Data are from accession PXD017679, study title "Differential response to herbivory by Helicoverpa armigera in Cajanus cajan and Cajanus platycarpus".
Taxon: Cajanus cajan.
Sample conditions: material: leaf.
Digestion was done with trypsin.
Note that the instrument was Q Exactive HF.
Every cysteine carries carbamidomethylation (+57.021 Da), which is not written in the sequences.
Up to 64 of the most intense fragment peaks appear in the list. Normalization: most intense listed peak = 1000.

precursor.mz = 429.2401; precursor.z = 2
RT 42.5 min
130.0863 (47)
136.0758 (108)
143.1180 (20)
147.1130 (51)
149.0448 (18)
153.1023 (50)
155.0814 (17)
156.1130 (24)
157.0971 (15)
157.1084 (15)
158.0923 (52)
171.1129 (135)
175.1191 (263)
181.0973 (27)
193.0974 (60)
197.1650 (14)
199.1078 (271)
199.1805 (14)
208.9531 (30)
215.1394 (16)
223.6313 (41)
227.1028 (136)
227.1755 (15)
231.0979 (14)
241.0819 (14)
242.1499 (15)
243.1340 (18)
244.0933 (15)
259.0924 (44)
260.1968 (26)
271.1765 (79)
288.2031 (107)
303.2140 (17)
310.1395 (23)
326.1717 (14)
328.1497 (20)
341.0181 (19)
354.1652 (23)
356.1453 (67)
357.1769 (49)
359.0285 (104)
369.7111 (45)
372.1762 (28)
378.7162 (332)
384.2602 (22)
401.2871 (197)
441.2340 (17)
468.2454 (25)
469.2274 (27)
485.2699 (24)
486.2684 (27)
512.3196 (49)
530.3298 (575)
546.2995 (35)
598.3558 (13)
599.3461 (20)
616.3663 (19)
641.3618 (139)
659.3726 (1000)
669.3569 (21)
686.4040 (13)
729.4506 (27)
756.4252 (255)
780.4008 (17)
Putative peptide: TPEEILR
Estimated probability: 99%
Formula: C37H64N10O13
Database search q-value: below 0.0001
Taxon: Cajanus cajan
Precursor neutral mass: 856.466 Da
Stretches of unproven order: none
Fragment ions: [(175.1191, "y1"), (288.2031, "y2"), (401.2871, "y3"), (530.3298, "y4"), (659.3726, "y5"), (756.4252, "y6"), (378.7162, "y6²⁺"), (199.1078, "b2"), (328.1497, "b3"), (157.1084, "y1-H2O"), (158.0923, "y1-NH3"), (271.1765, "y2-NH3"), (384.2602, "y3-NH3"), (512.3196, "y4-H2O"), (641.3618, "y5-H2O"), (369.7111, "y6-H2O²⁺"), (181.0973, "b2-H2O"), (310.1395, "b3-H2O"), (171.1129, "a2"), (199.1805, "internal IL-CO"), (215.1394, "internal EI-CO"), (227.1028, "internal PE"), (227.1755, "internal IL"), (231.0979, "internal EE-CO"), (241.0819, "internal EE-H2O"), (243.1340, "internal EI"), (259.0924, "internal EE"), (354.1652, "internal EEI-H2O"), (356.1453, "internal PEE"), (372.1762, "internal EEI"), (469.2274, "internal PEEI")]